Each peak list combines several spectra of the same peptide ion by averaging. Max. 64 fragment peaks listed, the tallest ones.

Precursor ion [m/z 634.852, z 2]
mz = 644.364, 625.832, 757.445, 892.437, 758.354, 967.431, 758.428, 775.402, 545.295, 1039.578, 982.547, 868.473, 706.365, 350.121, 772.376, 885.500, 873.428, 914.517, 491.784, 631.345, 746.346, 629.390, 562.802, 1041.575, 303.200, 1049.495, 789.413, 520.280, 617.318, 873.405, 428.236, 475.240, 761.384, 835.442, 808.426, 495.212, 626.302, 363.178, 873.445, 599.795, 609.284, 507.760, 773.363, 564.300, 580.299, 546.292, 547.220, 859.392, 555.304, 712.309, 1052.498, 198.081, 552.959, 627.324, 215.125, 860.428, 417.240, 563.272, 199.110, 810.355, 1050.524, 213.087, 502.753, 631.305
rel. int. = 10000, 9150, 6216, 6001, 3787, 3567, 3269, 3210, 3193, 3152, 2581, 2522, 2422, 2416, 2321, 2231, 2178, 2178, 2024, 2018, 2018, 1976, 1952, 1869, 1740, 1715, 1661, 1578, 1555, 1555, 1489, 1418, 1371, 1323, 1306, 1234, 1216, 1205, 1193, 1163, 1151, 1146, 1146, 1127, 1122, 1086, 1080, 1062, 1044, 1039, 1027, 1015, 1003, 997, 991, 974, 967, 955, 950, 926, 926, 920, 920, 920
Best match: QTGPQLVQEIR
Est. probability: 99%
Modified residues: none
Matched intensity: 35%
Cleavages seen: 7 of 10
Order taken from the database: Q1-T2, E9-R11
Assigned peaks:
b2-NH3: 213.087
y3: 417.240
y8 2+: 491.784
b5-NH3: 495.212
y4: 545.295
y4 iso1: 546.292
p-H2O 2+: 625.832
y5: 644.364
y6: 757.445
y7-NH3: 868.473
y7: 885.500
y8: 982.547
y9: 1039.578

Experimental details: This one is from Zea mays. The fragmentation method was CID.